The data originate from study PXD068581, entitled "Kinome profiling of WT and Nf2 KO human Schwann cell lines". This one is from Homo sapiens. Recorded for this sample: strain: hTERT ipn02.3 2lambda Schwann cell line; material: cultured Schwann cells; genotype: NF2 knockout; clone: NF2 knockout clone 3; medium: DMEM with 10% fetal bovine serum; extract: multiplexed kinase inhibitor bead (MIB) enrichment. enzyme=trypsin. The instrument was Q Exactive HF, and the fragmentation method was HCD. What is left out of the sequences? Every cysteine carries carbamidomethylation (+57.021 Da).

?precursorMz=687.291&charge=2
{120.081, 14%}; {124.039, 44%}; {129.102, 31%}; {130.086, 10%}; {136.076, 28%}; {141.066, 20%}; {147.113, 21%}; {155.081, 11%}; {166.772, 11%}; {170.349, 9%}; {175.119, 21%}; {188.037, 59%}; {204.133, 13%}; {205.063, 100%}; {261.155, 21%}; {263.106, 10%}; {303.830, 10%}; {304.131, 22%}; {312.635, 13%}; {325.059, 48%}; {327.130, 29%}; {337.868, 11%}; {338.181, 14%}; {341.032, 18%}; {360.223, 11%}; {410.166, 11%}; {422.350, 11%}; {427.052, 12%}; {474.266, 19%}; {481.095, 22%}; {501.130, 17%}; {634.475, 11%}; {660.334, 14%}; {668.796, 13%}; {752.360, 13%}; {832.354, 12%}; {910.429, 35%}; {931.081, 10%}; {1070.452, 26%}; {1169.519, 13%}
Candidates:
1. GM[Oxidation]VCSAYDNVNK (confident)
PTMs: oxidation on M2
Calculated mass: 1372.5751 Da
Cleavages seen: 8 of 11
Precursor neutral mass: 1372.567 Da
Peak assignments: y1-18 at 129.102 | y1-17 at 130.086 | immonium Y at 136.076 | b2-64 at 141.066 | y1 at 147.113 | b2 at 205.063 | y2 at 261.155 | b3 at 304.131 | y3 at 360.223 | y4 at 474.266 | y6 at 752.360 | y8 at 910.429 | y9 at 1070.452 | y10 at 1169.519